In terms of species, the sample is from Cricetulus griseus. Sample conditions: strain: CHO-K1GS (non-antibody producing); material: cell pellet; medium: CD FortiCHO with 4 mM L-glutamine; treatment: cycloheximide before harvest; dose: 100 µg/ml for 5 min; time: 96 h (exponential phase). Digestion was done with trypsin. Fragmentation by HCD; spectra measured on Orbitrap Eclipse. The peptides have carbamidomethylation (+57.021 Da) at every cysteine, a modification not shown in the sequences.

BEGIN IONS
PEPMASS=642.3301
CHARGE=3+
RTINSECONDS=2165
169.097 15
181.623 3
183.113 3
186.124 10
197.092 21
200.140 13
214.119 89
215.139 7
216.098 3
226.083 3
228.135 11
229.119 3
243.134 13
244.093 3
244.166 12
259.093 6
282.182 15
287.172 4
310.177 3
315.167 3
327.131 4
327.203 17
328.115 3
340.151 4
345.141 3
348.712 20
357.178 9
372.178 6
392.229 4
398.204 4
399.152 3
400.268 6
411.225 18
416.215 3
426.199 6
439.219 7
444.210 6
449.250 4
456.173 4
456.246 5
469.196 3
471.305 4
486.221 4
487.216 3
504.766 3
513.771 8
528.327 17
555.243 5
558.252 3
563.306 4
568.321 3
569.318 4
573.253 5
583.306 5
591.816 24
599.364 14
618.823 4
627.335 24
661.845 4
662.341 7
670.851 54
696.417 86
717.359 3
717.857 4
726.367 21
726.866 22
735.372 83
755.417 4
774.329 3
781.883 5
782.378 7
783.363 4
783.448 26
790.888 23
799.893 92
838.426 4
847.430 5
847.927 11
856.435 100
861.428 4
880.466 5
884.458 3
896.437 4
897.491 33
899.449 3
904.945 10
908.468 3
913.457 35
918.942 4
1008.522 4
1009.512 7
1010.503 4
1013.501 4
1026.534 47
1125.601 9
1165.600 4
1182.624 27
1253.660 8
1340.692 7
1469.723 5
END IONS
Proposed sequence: VNLEESAGVENSPAGARPK
Est. probability: 99%
Share of listed intensity explained: 87% | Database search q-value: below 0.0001 | Neutral mass: 1923.968 Da | Stretches of unproven order: P18-K19
Peak assignments: 244.166 y2; 400.268 y3; 471.305 y4; 528.327 y5; 599.364 y6; 696.417 y7; 348.712 y7^2; 783.448 y8; 392.229 y8^2; 897.491 y9; 449.250 y9^2; 1026.534 y10; 513.771 y10^2; 1125.601 y11; 563.306 y11^2; 1182.624 y12; 591.816 y12^2; 1253.660 y13; 627.335 y13^2; 1340.692 y14; 670.851 y14^2; 735.372 y15^2; 799.893 y16^2; 856.435 y17^2; 913.457 y18^2; 214.119 b2; 327.203 b3; 456.246 b4; 899.449 b9; 880.466 y9-NH3; 1008.522 y10-H2O; 1009.512 y10-NH3; 504.766 y10-H2O^2; 1165.600 y12-NH3; 583.306 y12-NH3^2; 618.823 y13-NH3^2; 661.845 y14-H2O^2; 662.341 y14-NH3^2; 726.367 y15-H2O^2; 726.866 y15-NH3^2; 790.888 y16-H2O^2; 847.430 y17-H2O^2; 847.927 y17-NH3^2; 904.945 y18-NH3^2; 197.092 b2-NH3; 310.177 b3-NH3; 439.219 b4-NH3; 186.124 a2; 169.097 int PA; 200.140 int NL-CO; 215.139 int LE-CO; 216.098 int SAG; 226.083 int EN-H2O; 228.135 int NL; 229.119 int VE; 243.134 int LE; 244.093 int EN; 259.093 int EE; 315.167 int SAGV; 345.141 int ESAG; 357.178 int NLE; 372.178 int LEE; 486.221 int NLEE
Probable co-eluting peptide: GIVEESVTGVHR (2+, m/z 641.84): 569.318 y5; 755.417 y7; 884.458 y8; 1013.501 y9